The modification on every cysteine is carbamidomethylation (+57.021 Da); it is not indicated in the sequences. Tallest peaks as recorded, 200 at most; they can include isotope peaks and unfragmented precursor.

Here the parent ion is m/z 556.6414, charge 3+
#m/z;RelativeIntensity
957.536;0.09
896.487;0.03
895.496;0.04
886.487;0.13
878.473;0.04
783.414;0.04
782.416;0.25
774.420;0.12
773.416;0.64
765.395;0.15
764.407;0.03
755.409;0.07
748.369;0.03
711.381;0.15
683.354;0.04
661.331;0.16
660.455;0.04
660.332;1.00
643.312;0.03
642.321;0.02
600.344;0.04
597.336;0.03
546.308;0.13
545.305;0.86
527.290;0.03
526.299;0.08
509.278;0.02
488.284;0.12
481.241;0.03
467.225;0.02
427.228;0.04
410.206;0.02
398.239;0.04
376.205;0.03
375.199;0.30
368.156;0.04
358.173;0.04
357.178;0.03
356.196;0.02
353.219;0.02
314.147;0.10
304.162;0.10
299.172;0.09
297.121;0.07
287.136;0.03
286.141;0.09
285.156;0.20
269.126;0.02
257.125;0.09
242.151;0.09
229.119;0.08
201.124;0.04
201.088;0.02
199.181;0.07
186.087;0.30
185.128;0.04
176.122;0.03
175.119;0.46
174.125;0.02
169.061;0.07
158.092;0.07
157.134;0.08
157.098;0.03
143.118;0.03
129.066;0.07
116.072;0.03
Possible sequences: {"VGQLQGQALLDGLAER": 0.99}
Formula: C71H122N22O24
Theoretical neutral mass: 1666.9002 Da
Share of listed intensity explained: 87%
Cleavages seen: 13 of 15
Matched peaks: 157.098 (b2) | 157.134 (int AL-CO) | 158.092 (y1-NH3) | 175.119 (y1) | 176.122 (y1 iso1) | 185.128 (int AL) | 186.087 (int GQ) | 201.088 (int AE) | 201.124 (int LD-CO) | 229.119 (int LD) | 242.151 (int QL) | 257.125 (int GQA) | 285.156 (b3) | 286.141 (int LDG) | 287.136 (y2-NH3) | 299.172 (int GQL) | 304.162 (y2) | 314.147 (int QGQ) | 357.178 (int DGLA) | 358.173 (y3-NH3) | 375.199 (y3) | 376.205 (y3 iso1) | 398.239 (b4) | 427.228 (int GQLQ) | 488.284 (y4) | 509.278 (b5-NH3) | 526.299 (b5) | 527.290 (y5-H2O) | 545.305 (y5) | 546.308 (y5 iso1) | 642.321 (y6-H2O) | 660.332 (y6) | 661.331 (y6 iso1) | 711.381 (b7) | 755.409 (y7-H2O) | 764.407 (b8-H2O) | 765.395 (b8-NH3) | 773.416 (y7) | 774.420 (y7 iso1) | 782.416 (b8) | 783.414 (b8 iso1) | 878.473 (b9-NH3) | 895.496 (b9) | 957.536 (y9)

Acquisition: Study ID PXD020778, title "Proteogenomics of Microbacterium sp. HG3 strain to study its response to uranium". Material from Microbacterium sp. was analysed. The sample: strain: HG3. Enzyme: trypsin. Acquisition instrument: Q Exactive HF.